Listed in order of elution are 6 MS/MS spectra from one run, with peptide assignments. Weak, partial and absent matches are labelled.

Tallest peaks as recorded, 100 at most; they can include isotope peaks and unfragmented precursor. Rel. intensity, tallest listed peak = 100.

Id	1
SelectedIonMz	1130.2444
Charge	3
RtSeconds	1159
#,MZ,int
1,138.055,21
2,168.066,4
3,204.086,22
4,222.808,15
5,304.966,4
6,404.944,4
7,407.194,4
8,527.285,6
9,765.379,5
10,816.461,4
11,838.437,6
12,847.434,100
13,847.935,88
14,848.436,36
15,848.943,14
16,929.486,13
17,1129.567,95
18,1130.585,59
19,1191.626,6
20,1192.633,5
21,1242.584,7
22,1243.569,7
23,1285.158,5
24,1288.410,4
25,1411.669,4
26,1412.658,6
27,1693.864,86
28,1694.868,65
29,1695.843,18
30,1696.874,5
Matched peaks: none
Likeliest peptide: none found

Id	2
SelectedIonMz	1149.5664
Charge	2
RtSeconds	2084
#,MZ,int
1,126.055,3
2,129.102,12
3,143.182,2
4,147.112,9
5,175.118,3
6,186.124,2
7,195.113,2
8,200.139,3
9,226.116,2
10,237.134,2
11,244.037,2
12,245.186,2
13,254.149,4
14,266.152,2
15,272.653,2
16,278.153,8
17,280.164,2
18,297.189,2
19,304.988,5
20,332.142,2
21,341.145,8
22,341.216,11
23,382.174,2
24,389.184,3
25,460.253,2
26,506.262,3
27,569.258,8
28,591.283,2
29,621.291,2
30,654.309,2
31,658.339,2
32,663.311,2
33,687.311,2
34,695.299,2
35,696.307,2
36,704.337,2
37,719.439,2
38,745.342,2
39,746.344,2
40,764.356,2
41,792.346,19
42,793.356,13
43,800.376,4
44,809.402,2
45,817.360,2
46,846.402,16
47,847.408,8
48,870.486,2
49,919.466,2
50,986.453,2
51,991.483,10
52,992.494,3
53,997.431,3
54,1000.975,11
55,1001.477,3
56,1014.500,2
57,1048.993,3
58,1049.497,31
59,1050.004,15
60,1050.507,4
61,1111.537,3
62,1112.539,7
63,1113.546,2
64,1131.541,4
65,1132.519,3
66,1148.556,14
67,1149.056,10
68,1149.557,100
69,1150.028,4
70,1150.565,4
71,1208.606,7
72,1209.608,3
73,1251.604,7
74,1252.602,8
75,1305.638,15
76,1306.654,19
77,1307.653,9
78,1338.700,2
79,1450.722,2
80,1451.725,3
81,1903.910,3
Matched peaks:
m/z 147.112: y1
m/z 278.153: y2
m/z 506.262: y4
m/z 621.291: y5
m/z 846.402: y7
m/z 1014.500: y9
m/z 1111.537: y10
m/z 1208.606: y11
m/z 1305.638: y12
m/z 1048.993: y20++
m/z 200.139: b2
m/z 297.189: b3
m/z 991.483: b10
m/z 1450.722: b15
m/z 129.102: y1-H2O
m/z 389.184: y3-H2O
m/z 280.164: b3-NH3
m/z 1000.975: b20-H2O++
m/z 1148.556: prec++
m/z 341.145: int. PQD
m/z 460.253: int. PPPPA
m/z 569.258: int. PQDVE
m/z 847.408: y7 M+1
m/z 992.494: b10 M+1
m/z 1001.477: b20-H2O++ M+1
m/z 1049.497: y20++ M+1
m/z 1050.004: y20++ M+2
m/z 1050.507: y20++ M+3
m/z 1112.539: y10 M+1
m/z 1113.546: y10 M+2
m/z 1149.056: prec++ M+1
m/z 1149.557: prec++ M+2
m/z 1209.608: y11 M+1
m/z 1451.725: b15 M+1
Likeliest peptide: AKPPPGGEQEPPPPAPQDVEMK isolated at M+2
Conf.: very high

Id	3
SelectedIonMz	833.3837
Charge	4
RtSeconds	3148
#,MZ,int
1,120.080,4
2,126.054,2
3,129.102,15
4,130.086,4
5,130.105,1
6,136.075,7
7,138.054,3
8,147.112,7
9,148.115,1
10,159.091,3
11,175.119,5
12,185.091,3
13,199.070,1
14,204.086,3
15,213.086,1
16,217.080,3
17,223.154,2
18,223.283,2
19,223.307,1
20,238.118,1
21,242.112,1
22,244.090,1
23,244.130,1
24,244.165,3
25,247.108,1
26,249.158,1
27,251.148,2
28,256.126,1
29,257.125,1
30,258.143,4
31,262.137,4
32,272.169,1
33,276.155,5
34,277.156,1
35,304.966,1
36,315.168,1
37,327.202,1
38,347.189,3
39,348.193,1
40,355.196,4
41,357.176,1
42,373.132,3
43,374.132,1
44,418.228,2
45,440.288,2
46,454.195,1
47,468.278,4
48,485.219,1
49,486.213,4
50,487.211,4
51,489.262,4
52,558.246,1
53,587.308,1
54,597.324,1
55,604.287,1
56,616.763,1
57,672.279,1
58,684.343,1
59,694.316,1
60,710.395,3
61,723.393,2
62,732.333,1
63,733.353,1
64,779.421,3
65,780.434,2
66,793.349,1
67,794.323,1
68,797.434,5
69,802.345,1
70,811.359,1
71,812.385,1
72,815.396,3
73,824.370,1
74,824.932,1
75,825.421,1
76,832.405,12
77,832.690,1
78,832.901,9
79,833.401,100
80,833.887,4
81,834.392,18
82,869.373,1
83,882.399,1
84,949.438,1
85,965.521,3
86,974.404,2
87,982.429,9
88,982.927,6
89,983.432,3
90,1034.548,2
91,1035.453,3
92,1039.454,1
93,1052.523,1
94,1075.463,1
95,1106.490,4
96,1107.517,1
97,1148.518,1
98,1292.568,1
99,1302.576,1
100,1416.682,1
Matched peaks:
m/z 147.112: y1
m/z 262.137: y2
m/z 418.228: y4
m/z 489.262: y5
m/z 604.287: y6
m/z 1035.453: y10
m/z 1106.490: y11
m/z 1292.568: y12
m/z 869.373: y16++
m/z 982.429: y18++
m/z 1039.454: y19++
m/z 355.196: b4
m/z 468.278: b5
m/z 710.395: b7
m/z 797.434: b8
m/z 965.521: b10
m/z 129.102: y1-H2O
m/z 130.086: y1-NH3
m/z 244.130: y2-H2O
m/z 779.421: b8-H2O
m/z 1034.548: b11-H2O
m/z 327.202: a4
m/z 238.118: int. SPA-H2O
m/z 242.112: int. PSG
m/z 244.090: int. DAG
m/z 256.126: int. SPA
m/z 258.143: int. SGI
m/z 373.132: int. EQD
m/z 597.324: int. PSGILE
m/z 672.279: int. PEGHNH
m/z 159.091: imm W
m/z 130.105: y1-H2O M+1
m/z 148.115: y1 M+1
m/z 374.132: int. EQD M+1
m/z 982.927: y18++ M+1
m/z 983.432: y18++ M+2
Likeliest peptide: IPSGILESPASEANPEGHNHWASSEQDAGVDK isolated at M+1
Conf.: high
Not ruled out: IPSGILESPASEAN(+0.98)PEGHNHWASSEQDAGVDK, very low
A deamidated peptide is hard to tell from a heavier isotope of the unmodified one.

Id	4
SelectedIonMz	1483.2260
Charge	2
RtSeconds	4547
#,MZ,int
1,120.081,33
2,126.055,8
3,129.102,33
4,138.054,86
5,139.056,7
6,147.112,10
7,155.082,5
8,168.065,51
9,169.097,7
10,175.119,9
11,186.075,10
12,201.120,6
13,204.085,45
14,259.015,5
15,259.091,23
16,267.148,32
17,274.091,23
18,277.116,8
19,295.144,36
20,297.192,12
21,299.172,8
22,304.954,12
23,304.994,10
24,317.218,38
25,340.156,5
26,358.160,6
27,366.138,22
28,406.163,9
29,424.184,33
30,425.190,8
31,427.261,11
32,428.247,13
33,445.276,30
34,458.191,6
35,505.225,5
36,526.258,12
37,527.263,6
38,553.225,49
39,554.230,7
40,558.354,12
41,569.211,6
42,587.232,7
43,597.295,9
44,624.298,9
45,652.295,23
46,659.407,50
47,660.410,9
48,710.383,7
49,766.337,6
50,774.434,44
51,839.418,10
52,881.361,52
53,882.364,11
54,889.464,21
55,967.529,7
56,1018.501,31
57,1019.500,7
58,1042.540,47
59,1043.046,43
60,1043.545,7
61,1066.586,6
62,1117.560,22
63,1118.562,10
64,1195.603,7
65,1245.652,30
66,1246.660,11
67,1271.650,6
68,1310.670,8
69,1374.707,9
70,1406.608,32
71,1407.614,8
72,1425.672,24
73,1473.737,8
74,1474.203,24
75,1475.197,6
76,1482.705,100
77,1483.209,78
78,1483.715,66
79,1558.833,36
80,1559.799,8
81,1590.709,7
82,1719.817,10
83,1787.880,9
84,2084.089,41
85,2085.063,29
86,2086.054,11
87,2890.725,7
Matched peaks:
m/z 147.112: y1
m/z 317.218: y3
m/z 445.276: y4
m/z 558.354: y5
m/z 659.407: y6
m/z 774.434: y7
m/z 889.464: y8
m/z 1018.501: y9
m/z 1117.560: y10
m/z 1245.652: y11
m/z 1374.707: y12
m/z 1558.833: y14
m/z 1787.880: y16
m/z 2084.089: y19
m/z 1042.540: y19++
m/z 295.144: b2
m/z 424.184: b3
m/z 553.225: b4
m/z 652.295: b5
m/z 766.337: b6
m/z 881.361: b7
m/z 1406.608: b12
m/z 1590.709: b14
m/z 129.102: y1-H2O
m/z 428.247: y4-NH3
m/z 267.148: a2
m/z 624.298: a5
m/z 1473.737: prec-H2O++
m/z 1474.203: prec-NH3++
m/z 169.097: int. PA
m/z 259.091: int. EE
m/z 277.116: int. FE
m/z 297.192: int. PAK
m/z 299.172: int. LQG
m/z 358.160: int. EEV
m/z 505.225: int. FEEV
m/z 526.258: int. PAKND
m/z 597.295: int. PAKNDA
m/z 120.081: imm F
m/z 425.190: b3 M+1
m/z 527.263: int. PAKND M+1
m/z 554.230: b4 M+1
m/z 660.410: y6 M+1
m/z 882.364: b7 M+1
m/z 1019.500: y9 M+1
m/z 1043.046: y19++ M+1
m/z 1043.545: y19++ M+2
m/z 1118.562: y10 M+1
m/z 1246.660: y11 M+1
m/z 1407.614: b12 M+1
Likeliest peptide: FFEEVNDPAKNDALEKVEDDTLQGLK isolated at M+1
Conf.: very high

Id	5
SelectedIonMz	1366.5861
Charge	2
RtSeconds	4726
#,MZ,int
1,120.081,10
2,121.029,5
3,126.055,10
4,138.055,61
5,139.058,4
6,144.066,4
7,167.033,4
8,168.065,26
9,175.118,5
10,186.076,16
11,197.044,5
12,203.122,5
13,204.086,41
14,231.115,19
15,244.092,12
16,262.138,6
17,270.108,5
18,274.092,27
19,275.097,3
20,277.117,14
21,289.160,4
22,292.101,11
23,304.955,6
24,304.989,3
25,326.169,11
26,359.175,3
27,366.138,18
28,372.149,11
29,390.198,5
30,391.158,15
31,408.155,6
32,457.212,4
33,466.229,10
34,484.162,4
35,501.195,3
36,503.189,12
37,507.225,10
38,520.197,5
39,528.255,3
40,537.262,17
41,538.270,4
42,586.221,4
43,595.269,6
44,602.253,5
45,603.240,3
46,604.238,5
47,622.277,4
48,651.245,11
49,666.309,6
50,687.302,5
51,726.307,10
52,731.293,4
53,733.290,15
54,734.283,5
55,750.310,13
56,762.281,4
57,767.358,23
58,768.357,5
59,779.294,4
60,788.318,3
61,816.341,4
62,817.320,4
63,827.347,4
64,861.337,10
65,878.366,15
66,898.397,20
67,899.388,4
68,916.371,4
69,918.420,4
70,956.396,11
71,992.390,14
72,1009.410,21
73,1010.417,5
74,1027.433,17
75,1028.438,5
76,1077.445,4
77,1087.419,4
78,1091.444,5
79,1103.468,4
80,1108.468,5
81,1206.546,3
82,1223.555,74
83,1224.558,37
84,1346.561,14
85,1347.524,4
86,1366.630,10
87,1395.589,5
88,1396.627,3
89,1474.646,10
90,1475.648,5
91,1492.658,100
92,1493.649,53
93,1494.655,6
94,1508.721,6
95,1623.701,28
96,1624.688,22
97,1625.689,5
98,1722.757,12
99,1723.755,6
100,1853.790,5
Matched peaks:
m/z 262.138: y2
m/z 390.198: y3
m/z 537.262: y4
m/z 666.309: y5
m/z 767.358: y6
m/z 898.397: y7
m/z 1027.433: y8
m/z 1223.555: y10
m/z 1395.589: y12
m/z 1492.658: y13
m/z 1623.701: y14
m/z 1722.757: y15
m/z 1853.790: y16
m/z 231.115: b2
m/z 507.225: b4
m/z 750.310: b6
m/z 878.366: b7
m/z 1009.410: b8
m/z 1108.468: b9
m/z 1206.546: y10-NH3
m/z 1474.646: y13-H2O
m/z 604.238: b5-NH3
m/z 733.290: b6-NH3
m/z 861.337: b7-NH3
m/z 992.390: b8-NH3
m/z 1091.444: b9-NH3
m/z 203.122: a2
m/z 244.092: int. EN
m/z 270.108: int. PGD
m/z 277.117: int. FE
m/z 326.169: int. PVE
m/z 359.175: int. QMV
m/z 372.149: int. NEQ
m/z 391.158: int. FEN
m/z 408.155: int. MFE
m/z 457.212: int. PVEM
m/z 466.229: int. PGDPV
m/z 501.195: int. ENEQ
m/z 503.189: int. NEQM
m/z 595.269: int. PGDPVE
m/z 687.302: int. PVEMTE
m/z 120.081: imm F
m/z 538.270: y4 M+1
m/z 768.357: y6 M+1
m/z 1010.417: b8 M+1
m/z 1028.438: y8 M+1
m/z 1224.558: y10 M+1
m/z 1475.648: y13-H2O M+1
m/z 1493.649: y13 M+1
m/z 1494.655: y13 M+2
m/z 1723.755: y15 M+1
Likeliest peptide: VMFENEQMVMPGDPVEMTEFQDK isolated at M+1
Conf.: very high

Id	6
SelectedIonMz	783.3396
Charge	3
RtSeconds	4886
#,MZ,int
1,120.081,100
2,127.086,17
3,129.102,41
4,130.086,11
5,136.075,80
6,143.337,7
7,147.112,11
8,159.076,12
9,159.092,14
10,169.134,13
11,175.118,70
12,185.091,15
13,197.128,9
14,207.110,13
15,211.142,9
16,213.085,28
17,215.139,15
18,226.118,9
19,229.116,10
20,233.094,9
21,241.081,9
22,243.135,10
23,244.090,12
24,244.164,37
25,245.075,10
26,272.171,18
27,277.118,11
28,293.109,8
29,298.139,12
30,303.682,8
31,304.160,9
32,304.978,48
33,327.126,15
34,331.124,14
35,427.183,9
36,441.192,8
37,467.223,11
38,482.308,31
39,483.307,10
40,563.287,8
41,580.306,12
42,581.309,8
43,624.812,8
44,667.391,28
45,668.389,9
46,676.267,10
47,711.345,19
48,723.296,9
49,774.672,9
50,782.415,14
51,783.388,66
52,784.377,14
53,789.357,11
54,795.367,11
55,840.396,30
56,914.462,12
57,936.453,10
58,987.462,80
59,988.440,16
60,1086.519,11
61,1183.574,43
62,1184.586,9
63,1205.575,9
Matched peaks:
m/z 175.118: y1
m/z 304.160: y2
m/z 467.223: y3
m/z 580.306: y4
m/z 711.345: y5
m/z 840.396: y6
m/z 987.462: y7
m/z 1086.519: y8
m/z 1183.574: y9
m/z 331.124: b3
m/z 723.296: b7
m/z 159.076: int. SA
m/z 169.134: int. PV-CO
m/z 185.091: int. DP-CO
m/z 197.128: int. PV
m/z 213.085: int. DP
m/z 244.090: int. DQ
m/z 277.118: int. FE
m/z 293.109: int. YE
m/z 327.126: int. PDN
m/z 120.081: imm F
m/z 136.075: imm Y
m/z 581.309: y4 M+1
m/z 1184.586: y9 M+1
Likeliest peptide: SDQYSAADPDNPVFEMLYER isolated at M+1
Conf.: high

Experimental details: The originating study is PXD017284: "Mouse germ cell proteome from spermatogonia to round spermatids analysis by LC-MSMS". Species sampled: Mus musculus. Experimental condition: material: male germ cells; fraction: fraction 1. Peptides were produced with trypsin as the protease. Spectra from Q Exactive HF, fragmentation method HCD.